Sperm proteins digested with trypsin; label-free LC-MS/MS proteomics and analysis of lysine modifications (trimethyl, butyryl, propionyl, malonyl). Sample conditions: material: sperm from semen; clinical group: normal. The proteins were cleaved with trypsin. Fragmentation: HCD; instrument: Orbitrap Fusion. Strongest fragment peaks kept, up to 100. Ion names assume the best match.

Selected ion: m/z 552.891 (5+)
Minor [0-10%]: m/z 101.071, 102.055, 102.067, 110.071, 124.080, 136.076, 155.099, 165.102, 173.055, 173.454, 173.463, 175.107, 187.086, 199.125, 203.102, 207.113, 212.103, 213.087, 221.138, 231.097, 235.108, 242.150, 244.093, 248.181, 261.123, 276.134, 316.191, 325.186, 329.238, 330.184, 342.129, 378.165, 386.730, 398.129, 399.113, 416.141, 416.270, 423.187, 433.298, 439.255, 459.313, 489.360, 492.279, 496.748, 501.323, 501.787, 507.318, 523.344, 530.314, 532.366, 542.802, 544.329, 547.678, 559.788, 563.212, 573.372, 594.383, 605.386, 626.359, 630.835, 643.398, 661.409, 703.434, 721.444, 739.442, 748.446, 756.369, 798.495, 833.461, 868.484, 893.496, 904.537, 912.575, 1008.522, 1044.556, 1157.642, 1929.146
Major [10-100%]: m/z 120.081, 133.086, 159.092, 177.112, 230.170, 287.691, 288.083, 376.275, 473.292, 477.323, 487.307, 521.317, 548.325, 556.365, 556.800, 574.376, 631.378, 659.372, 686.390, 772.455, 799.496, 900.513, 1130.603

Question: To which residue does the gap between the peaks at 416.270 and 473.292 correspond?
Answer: The observed gap, 57.022, agrees with the residue mass of glycine (G), 57.021.

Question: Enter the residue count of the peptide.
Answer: Residues: 20.

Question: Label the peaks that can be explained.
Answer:
immonium Q 101.071
immonium E 102.055
immonium F 120.081
immonium W 159.092
int. DG 173.055
int. TE-CO 203.102
int. SF-CO 207.113
int. TE-H2O 213.087
intact tag 230.170
int. TE 231.097
int. SF 235.108
int. LQ 242.150
int. QD 244.093
int. FQ 276.134
y3++ 287.691
int. DGD 288.083
b1+ 329.238
y1+ 376.275
int. TEF 378.165
int. QDGD 416.141
b2+ 416.270
y2-H2O+ 459.313
b3+ 473.292
y2+ 477.323
y3-H2O+ 556.365
y8-H2O++ 559.788
y3+ 574.376
a4+ 631.378
b4+ 659.372
y4-H2O+ 703.434
y4+ 721.444
b5+ 772.455
y6+ 893.496
b6+ 900.513
y7+ 1008.522
b8+ 1130.603

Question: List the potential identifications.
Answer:
1. [TMT6plex]-VSGWLQTEFLSFQDGDFPTK[TMT6plex] - 0.99

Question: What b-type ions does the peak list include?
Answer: b1, b2, b3, b4, b5, b6 and b8.

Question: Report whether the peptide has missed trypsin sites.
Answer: Zero missed sites.